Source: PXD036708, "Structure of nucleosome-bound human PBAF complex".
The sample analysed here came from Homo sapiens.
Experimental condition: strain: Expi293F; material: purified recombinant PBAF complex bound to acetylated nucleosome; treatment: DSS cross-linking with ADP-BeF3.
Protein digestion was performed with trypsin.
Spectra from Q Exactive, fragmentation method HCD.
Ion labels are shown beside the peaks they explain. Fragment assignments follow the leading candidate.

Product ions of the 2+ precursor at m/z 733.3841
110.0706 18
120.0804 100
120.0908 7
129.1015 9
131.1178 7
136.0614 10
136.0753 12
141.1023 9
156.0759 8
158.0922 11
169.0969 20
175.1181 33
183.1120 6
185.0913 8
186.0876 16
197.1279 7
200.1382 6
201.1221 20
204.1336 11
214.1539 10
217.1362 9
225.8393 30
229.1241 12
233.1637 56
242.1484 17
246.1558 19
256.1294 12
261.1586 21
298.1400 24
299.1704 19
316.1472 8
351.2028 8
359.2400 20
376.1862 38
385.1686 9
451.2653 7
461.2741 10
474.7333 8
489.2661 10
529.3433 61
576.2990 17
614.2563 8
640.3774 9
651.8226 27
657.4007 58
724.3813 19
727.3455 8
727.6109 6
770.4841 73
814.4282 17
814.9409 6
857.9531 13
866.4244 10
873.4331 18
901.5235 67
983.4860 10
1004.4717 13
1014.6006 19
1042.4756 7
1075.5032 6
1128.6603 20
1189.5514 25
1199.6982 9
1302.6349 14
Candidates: unknown
Observed mass: 1464.754 Da